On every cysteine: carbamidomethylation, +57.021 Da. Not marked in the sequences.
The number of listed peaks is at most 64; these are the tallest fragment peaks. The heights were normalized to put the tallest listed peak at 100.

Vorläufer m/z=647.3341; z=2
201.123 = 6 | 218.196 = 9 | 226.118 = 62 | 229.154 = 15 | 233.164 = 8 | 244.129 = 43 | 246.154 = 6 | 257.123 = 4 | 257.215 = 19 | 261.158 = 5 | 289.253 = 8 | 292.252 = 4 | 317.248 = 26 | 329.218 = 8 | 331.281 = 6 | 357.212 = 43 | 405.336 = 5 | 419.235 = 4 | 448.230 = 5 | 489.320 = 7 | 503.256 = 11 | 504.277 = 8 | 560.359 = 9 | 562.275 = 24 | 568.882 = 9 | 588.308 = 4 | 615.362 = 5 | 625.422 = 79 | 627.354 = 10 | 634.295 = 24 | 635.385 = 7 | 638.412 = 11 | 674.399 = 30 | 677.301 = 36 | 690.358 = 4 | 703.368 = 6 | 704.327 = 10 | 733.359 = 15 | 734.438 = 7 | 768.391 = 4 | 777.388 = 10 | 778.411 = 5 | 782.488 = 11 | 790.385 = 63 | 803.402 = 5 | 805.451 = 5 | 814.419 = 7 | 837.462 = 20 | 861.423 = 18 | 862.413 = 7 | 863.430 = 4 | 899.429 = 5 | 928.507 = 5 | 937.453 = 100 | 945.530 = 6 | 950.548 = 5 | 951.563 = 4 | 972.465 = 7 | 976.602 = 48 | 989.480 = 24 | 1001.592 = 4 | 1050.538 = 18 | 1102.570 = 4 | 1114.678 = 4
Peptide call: [+43.0058]-SLLFLDNCLR
Chance of being right: 99%
Mods: carbamylation on the N-terminus | Chemical formula: C56H92N16O17S | Monoisotopic mass: 1292.6547 Da | Intensity explained: 42% | Bond coverage: 6 of 9 | Protein: Queuine tRNA-ribosyltransferase accessory subunit 2 (QTRT2, Q9H974) | Protein positions: 167-176 | Species: Homo sapiens | Precursor neutral mass: 1292.654 Da | Order not fixed by the main ion series: S1-L2, C8-R10
Peaks accounted for: 226.12 -> b2-H2O+; 233.16 -> internal-LF-CO; 244.13 -> b2+; 261.16 -> internal-LF; 329.22 -> a3+; 357.21 -> b3+; 448.23 -> y3+; 504.28 -> b4+; 562.28 -> y4+; 677.30 -> y5+; 790.39 -> y6+; 937.45 -> y7+; 1050.54 -> y8+

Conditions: Taxonomy: Homo sapiens. The sample: strain: BT-474; material: cultured breast cancer cells; extract: full proteome, hydrophilic strong anion exchange fractionation; fraction: 6. Protease for the digest: trypsin. The spectra were recorded with HCD fragmentation.